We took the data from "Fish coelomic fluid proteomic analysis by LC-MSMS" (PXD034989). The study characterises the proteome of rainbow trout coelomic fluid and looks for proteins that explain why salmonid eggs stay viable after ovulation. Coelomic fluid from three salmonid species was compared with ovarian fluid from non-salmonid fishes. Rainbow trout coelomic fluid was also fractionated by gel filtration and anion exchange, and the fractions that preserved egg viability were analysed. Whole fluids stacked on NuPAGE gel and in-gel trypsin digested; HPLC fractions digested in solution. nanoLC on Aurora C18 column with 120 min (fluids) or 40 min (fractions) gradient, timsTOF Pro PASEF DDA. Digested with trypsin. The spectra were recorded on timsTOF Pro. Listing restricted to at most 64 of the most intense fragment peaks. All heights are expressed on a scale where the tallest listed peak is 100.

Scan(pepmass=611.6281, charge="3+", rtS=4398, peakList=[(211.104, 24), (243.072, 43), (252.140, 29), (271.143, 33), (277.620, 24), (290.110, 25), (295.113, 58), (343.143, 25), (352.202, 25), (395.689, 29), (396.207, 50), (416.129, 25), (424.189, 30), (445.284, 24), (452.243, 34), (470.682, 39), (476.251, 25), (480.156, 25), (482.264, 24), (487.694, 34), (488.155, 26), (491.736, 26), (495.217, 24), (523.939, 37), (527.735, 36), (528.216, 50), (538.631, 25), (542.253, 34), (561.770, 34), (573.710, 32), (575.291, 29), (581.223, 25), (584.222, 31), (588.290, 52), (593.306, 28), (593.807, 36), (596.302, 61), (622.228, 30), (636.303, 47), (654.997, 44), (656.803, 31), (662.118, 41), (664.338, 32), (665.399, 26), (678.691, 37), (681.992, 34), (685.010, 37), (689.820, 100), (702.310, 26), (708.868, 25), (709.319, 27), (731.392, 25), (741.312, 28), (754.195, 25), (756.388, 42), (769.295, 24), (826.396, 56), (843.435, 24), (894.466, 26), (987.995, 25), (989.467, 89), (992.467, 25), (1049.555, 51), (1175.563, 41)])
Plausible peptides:
1. DINLMASVYTEFHHR 0.90
Formula: C81H121N23O24S
Calculated mass: 1831.8676 Da
Precursor error: -2.8 ppm
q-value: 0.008
Residues whose order the peaks leave open: D1-A6, S7-V8, T10-E11, F12-R15
Identified fragments:
- 596.302: y4+
- 826.396: y6+
- 989.467: y7+
- 1175.563: y9+
- 588.290: y9++
- 211.104: b2-H2O+